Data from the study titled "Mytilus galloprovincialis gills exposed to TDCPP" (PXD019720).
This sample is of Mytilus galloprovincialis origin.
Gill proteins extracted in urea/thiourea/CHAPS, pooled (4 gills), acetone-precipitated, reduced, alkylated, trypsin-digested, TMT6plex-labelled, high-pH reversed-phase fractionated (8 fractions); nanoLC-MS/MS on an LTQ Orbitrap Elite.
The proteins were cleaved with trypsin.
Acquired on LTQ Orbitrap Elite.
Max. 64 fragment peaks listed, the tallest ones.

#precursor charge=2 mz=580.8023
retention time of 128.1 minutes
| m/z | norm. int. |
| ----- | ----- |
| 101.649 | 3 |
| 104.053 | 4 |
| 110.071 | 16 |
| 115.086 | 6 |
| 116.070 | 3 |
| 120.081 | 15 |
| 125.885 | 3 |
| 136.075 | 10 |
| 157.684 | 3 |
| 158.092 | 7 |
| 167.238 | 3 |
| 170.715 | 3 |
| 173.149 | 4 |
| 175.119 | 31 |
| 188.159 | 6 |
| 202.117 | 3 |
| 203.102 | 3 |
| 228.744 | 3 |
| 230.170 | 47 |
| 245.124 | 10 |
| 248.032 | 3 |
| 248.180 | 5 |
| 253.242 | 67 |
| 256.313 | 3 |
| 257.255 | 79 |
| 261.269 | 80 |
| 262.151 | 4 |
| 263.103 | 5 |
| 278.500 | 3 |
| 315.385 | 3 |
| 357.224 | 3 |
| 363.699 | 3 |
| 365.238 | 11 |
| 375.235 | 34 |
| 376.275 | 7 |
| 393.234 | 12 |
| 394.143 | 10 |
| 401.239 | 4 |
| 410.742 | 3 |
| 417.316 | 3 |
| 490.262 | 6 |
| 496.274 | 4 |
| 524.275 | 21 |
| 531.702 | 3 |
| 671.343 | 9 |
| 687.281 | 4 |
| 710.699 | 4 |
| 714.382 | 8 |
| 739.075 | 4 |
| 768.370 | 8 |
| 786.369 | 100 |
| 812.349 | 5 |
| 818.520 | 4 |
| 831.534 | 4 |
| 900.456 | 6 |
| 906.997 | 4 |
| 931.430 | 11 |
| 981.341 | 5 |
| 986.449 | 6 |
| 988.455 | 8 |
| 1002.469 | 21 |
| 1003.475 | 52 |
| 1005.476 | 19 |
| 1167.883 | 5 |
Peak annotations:
175.119	y1
262.151	y2
375.235	y3
490.262	y4
768.370	y6
393.234	b1
524.275	b2
671.343	b3
786.369	b4
158.092	y1-NH3
245.124	y2-NH3
357.224	y3-H2O
365.238	a1
496.274	a2
394.143	MFD internal
104.053	Imm-M
120.081	Imm-F
136.075	Imm-Y
230.170	intact tag
ID: (tmt)-YMFDISR - 99%
Chemical formula: C50[13C]4H82N11[15N]O14S | Mass error: +0.2 ppm | Share of listed intensity explained: 41% | Protein match: Carboxylic ester hydrolase (MGAL_10B003787, A0A8B6FDR5) | Location: 481-487 | Organism: Mytilus galloprovincialis | Measured neutral mass: 1159.590 Da